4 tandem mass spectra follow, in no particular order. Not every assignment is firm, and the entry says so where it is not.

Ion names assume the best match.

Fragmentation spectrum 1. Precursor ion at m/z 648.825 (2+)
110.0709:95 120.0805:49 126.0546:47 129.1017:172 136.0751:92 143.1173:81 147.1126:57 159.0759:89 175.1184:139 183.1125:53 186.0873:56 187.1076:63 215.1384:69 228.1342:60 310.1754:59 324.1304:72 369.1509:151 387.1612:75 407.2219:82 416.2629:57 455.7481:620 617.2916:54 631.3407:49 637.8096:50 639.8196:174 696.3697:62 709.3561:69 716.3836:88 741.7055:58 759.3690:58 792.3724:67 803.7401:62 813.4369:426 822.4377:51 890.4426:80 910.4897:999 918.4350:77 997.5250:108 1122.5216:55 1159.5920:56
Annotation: 175.1184 y1 +R; 416.2629 y4 +AVA; 716.3836 y7 +GGW; 813.4369 y8 +P; 407.2219 y8²⁺; 910.4897 y9 +P; 455.7481 y9²⁺; 997.5250 y10 +S; 186.0873 b3 +AGG; 387.1612 b6 +GGS; 369.1509 b6-H2O; 639.8196 p-H2O²⁺
Rank 1: AGGGGSPPGGWAVAR
Confidence in the match: 0.99
Calculated mass: 1295.6371 Da | Backbone bonds with an ion: 7 of 14 | Taxon: Homo sapiens | Termini: one end was not made by the enzyme

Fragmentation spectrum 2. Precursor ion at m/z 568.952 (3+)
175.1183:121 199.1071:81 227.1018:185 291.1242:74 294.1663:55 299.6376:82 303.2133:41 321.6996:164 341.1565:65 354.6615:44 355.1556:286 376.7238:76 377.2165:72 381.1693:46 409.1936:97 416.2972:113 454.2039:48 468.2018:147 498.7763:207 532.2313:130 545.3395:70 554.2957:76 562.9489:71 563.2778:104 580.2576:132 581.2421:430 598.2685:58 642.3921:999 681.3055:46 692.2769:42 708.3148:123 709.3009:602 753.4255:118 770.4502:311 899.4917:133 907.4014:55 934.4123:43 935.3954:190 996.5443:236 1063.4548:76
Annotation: 175.1183 y1 +R; 303.2133 y2 +K; 416.2972 y3 +L; 545.3395 y4 +E; 642.3921 y5 +P; 321.6996 y5²⁺; 770.4502 y6 +Q; 899.4917 y7 +E; 996.5443 y8 +P; 498.7763 y8²⁺; 294.1663 b2 +RH; 409.1936 b3 +N[Deamidated]; 581.2421 b5 +GD; 291.1242 b5²⁺; 709.3009 b6 +Q; 355.1556 b6²⁺; 935.3954 b8 +PE; 468.2018 b8²⁺; 1063.4548 b9 +Q; 532.2313 b9²⁺; 753.4255 y6-NH3; 376.7238 y6-H2O²⁺; 377.2165 y6-NH3²⁺; 554.2957 y9-NH3²⁺; 692.2769 b6-NH3; 681.3055 a6; 907.4014 a8; 562.9489 p-H2O³⁺; 563.2778 p-NH3³⁺; 199.1071 internal PE-CO; 227.1018 internal PE
Rank 1: RHN[Deamidated]GDQPEQPELKR
Confidence in the match: 0.98
Calculated mass: 1703.8339 Da | Backbone bonds with an ion: 11 of 13 | Taxon: Homo sapiens

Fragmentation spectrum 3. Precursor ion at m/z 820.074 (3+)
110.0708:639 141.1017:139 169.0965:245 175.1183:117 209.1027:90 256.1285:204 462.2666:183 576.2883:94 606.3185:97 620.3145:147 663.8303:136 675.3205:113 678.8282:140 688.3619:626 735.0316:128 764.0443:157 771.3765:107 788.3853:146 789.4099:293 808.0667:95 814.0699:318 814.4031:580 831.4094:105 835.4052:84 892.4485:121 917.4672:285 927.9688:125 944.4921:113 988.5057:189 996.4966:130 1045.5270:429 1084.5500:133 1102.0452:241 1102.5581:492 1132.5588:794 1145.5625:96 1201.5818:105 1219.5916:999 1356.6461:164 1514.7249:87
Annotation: 175.1183 y1 +R; 462.2666 y4 +SLS; 688.3619 y6 +PE; 789.4099 y7 +T; 917.4672 y8 +Q; 988.5057 y9 +A; 1045.5270 y10 +G; 1132.5588 y11 +S; 1219.5916 y12 +S; 1356.6461 y13 +H; 678.8282 y13²⁺; 1514.7249 y15 +SA; 814.4031 y16²⁺ +L; 892.4485 y18²⁺ +GV; 927.9688 y19²⁺ +A; 996.4966 y20²⁺ +H; 1102.0452 y22²⁺ +PN; 735.0316 y22³⁺; 1145.5625 y23²⁺ +S; 764.0443 y23³⁺; 169.0965 b2 +PA; 256.1285 b3 +S; 675.3205 b7; 831.4094 b9 +GV; 944.4921 b10 +L; 1102.5581 b12 +SA; 620.3145 b13²⁺ +H; 663.8303 b14²⁺ +S; 771.3765 b17²⁺ +SGA; 835.4052 b18²⁺ +Q; 1201.5818 y12-H2O; 1084.5500 b12-H2O; 141.1017 a2; 814.0699 p-H2O³⁺; 209.1027 internal HA; 576.2883 internal PNHAGV; 110.0708 immonium H
Rank 1: PASPNHAGVLSAHSSGAQTPESLSR
Confidence in the match: 0.99
Calculated mass: 2457.1997 Da | Backbone bonds with an ion: 17 of 24 | Taxon: Homo sapiens | Termini: one end was not made by the enzyme

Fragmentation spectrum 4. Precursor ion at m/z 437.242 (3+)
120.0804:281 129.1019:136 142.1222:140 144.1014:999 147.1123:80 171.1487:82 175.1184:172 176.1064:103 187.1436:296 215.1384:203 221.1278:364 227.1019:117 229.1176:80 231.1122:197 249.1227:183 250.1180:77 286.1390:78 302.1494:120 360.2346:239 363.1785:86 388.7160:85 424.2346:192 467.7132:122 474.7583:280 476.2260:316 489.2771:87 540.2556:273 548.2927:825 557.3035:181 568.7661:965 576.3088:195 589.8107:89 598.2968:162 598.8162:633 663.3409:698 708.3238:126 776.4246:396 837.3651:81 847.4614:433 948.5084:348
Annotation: 175.1184 y1 +R; 360.2346 y2 +K[Carbamidomethyl]; 489.2771 y3 +E; 576.3088 y4 +S; 663.3409 y5 +S; 776.4246 y6 +L; 388.7160 y6²⁺; 847.4614 y7 +A; 424.2346 y7²⁺; 948.5084 y8 +T; 474.7583 y8²⁺; 548.2927 y9²⁺ +F; 598.8162 y10²⁺ +T; 215.1384 b2 +IT; 589.8107 y10-H2O²⁺; 187.1436 a2; 221.1278 internal TF-CO; 231.1122 internal TF-H2O; 249.1227 internal TF; 120.0804 immonium F
Rank 1: ITFTALSSEK[Carbamidomethyl]R
Confidence in the match: 0.80
Other candidates: ITFTALSSE[Carbamidomethyl]KR - 0.10
These differ only in where the modification sits.
Taxon: Homo sapiens

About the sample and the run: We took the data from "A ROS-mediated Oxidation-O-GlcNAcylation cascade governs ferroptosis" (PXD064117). Material from Homo sapiens was analysed. Experimental condition: material: immunoprecipitated FOXK2 protein; extract: FOXK2 immunoprecipitation, S-Trap digest. Protein digestion was performed with trypsin. MS2 spectra: HCD, acquired on Orbitrap Fusion Lumos.